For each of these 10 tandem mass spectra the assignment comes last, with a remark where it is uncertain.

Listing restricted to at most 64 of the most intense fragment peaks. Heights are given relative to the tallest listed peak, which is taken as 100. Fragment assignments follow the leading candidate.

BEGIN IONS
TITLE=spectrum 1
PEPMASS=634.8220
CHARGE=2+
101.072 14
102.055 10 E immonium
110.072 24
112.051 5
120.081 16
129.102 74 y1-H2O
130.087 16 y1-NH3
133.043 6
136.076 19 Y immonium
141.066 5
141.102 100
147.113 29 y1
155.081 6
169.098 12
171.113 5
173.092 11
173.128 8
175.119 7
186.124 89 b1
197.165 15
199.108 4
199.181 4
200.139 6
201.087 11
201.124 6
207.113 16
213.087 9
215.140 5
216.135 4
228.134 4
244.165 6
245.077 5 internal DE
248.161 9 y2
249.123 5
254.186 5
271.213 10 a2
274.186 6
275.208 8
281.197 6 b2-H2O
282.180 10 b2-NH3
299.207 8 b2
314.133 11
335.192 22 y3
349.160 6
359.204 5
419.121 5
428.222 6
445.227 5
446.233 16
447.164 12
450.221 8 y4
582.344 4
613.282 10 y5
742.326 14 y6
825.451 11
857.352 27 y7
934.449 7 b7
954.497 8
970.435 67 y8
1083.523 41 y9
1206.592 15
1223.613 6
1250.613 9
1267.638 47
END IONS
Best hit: [+57.0215]-KLIDEYDSTK (probable); alternatively K[+57.0215]LIDEYDSTK (unlikely)
Calculated monoisotopic mass: 1267.6296 Da; Error: -0.1 ppm; Intensity explained: 49%; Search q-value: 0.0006; Species: Mus musculus

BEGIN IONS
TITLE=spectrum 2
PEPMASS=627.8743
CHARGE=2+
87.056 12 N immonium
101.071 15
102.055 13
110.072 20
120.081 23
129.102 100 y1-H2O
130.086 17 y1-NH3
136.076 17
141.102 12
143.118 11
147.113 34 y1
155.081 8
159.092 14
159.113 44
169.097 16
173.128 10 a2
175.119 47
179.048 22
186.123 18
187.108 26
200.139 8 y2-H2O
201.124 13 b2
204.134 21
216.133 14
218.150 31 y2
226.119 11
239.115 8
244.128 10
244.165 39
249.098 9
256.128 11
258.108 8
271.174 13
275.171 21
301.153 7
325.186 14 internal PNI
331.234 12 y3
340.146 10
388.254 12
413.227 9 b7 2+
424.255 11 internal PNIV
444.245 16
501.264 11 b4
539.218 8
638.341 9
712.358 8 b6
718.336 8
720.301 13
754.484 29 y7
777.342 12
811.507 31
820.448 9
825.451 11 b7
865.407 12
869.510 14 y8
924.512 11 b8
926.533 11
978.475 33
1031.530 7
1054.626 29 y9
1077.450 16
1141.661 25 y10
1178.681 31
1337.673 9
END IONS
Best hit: LSK[+57.0215]DPNIVIAK (possible); alternatively LSKD[+57.0215]PNIVIAK (unlikely)

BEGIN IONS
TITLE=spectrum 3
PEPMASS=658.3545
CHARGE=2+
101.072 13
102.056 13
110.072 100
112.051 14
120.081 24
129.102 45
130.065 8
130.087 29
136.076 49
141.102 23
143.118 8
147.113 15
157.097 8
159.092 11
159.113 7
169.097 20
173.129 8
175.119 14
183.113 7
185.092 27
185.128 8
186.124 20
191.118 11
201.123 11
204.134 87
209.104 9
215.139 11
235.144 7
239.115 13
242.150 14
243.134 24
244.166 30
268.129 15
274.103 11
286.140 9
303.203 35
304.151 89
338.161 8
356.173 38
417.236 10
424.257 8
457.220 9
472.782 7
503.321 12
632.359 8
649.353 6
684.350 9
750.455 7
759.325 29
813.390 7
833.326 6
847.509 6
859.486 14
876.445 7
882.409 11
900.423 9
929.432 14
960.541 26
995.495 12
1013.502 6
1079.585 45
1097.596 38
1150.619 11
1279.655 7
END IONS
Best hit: unknown

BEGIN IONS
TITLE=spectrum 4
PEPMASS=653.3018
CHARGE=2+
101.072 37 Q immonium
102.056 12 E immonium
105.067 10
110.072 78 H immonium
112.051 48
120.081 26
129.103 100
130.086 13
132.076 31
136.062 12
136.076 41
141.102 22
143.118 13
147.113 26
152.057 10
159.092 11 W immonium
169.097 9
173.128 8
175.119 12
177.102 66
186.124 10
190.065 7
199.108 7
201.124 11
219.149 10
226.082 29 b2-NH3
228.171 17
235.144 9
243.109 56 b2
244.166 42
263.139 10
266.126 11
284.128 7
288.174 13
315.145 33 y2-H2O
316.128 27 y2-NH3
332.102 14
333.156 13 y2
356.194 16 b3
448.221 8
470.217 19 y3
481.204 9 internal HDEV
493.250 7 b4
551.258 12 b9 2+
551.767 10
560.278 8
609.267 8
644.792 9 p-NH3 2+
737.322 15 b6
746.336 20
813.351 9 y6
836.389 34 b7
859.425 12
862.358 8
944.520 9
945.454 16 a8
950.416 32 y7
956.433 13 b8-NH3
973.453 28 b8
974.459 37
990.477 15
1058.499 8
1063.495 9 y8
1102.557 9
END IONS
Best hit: NQLHDEVHQW (confident)
Calculated monoisotopic mass: 1304.5898 Da; Error: -0.6 ppm; Intensity explained: 41%; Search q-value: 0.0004; Species: Mus musculus

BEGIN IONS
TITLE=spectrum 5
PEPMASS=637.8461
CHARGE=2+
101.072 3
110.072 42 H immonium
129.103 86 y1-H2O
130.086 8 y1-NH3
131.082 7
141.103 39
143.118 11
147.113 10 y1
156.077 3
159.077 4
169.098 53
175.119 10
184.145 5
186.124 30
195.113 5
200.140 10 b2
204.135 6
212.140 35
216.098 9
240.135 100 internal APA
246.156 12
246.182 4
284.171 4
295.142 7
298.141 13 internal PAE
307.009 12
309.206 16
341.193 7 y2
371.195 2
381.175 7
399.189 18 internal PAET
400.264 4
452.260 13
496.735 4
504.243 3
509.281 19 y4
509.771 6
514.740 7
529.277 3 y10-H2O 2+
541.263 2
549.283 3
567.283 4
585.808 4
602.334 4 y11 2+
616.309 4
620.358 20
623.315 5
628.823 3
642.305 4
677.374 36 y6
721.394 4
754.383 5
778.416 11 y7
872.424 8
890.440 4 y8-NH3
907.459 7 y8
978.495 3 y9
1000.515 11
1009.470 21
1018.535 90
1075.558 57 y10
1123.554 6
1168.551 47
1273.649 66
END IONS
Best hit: AKPAETPAPAH[+57.0215]K (possible); alternatively AKPAE[+57.0215]TPAPAHK (unlikely)

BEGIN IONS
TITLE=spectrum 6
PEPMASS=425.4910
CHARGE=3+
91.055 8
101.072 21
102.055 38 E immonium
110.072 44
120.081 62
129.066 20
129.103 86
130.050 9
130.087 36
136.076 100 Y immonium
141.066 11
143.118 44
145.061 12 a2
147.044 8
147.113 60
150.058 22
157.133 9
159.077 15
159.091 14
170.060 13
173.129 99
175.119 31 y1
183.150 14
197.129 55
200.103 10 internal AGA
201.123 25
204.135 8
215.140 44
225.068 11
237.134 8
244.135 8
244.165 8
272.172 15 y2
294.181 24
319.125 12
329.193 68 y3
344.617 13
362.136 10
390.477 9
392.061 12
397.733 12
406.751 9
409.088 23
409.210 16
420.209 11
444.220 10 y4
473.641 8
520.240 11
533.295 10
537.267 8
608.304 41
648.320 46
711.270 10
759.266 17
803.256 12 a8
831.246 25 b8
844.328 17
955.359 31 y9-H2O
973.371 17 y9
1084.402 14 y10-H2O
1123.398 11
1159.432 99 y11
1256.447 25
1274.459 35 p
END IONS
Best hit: DGEEAGAYDGPR plus a calcium ion in place of two protons (+37.947 Da), site not determined (probable)
Species: Mus musculus

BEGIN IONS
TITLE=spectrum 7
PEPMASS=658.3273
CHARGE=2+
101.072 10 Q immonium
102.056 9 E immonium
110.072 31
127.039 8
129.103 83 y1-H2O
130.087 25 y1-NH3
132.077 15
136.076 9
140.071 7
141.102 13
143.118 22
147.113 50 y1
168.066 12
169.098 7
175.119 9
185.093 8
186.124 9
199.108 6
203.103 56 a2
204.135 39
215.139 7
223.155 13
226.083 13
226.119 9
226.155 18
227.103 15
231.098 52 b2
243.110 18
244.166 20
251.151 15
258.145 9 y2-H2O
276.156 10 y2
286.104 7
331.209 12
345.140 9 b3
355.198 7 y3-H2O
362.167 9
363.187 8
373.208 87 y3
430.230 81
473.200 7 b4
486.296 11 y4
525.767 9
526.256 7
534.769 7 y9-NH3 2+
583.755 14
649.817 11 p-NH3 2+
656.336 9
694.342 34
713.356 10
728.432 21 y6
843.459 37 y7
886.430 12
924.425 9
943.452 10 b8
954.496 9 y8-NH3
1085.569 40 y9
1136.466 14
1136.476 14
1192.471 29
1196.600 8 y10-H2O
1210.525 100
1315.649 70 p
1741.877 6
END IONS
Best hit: TENQDGK[+57.0215]IPEK (likely)

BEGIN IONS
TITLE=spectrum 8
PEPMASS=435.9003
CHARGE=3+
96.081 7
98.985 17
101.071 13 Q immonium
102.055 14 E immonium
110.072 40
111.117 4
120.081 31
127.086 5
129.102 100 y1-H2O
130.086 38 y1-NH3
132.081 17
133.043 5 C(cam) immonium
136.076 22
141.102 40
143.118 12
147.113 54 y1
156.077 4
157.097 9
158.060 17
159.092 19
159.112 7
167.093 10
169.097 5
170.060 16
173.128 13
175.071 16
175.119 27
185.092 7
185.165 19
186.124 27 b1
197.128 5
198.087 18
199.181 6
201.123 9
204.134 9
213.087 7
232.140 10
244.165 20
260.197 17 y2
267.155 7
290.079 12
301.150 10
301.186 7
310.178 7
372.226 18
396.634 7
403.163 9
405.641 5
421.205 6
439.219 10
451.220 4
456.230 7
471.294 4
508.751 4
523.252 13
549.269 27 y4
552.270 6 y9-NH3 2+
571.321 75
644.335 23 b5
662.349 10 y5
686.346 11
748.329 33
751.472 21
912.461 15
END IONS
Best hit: [+57.0215]-KKDSQIC[+57.0215]ELK (possible); alternatively K[+57.0215]KDSQIC[+57.0215]ELK (unlikely)

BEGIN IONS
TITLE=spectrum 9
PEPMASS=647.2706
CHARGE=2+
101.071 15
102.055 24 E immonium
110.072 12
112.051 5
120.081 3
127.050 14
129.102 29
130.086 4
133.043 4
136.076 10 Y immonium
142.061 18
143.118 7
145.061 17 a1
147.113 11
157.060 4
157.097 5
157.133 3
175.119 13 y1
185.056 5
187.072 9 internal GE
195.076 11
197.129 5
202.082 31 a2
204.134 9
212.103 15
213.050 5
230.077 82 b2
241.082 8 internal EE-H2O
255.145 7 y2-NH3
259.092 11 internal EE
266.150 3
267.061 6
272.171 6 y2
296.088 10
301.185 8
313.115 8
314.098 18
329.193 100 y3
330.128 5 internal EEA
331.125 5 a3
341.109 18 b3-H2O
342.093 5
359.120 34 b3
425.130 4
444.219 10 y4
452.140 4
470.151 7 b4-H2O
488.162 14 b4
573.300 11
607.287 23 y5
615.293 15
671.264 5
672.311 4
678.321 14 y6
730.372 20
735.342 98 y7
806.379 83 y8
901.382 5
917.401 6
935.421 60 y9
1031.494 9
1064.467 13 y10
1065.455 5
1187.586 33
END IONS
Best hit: [+57.0215]-DGEEAGAYDGPR (possible); alternatively D[+57.0215]GEEAGAYDGPR (unlikely)

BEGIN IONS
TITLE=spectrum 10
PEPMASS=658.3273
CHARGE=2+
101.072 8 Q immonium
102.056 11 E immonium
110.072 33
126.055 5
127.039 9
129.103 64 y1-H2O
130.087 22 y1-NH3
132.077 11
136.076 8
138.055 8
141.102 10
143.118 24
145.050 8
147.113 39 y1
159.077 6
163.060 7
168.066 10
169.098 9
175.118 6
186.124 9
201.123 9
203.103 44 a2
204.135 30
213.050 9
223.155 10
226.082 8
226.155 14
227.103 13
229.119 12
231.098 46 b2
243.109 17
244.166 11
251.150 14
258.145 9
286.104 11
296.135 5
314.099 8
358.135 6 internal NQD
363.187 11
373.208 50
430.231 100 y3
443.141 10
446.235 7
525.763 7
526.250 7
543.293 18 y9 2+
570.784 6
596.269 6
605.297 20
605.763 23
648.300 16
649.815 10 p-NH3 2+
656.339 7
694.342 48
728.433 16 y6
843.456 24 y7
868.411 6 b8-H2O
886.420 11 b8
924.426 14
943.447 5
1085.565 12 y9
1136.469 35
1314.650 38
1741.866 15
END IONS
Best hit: TENQDGKIPE[+57.0215]K (unlikely); alternatively TENQDGK[+57.0215]IPEK (unlikely)

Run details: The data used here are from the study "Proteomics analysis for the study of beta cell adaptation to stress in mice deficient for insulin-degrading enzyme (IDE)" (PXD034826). Organism(s): Mus musculus. Islets (~100 per mouse) lysed in RIPA, ethanol-precipitated, reduced/alkylated (TCEP/CAA), trypsin digested; nanoLC on 50 cm C18 column, 180 min gradient, Q Exactive Plus, top-10 data-dependent HCD, triplicate injections. Protease used: trypsin. Note that fragments of known charge are reported as if singly charged.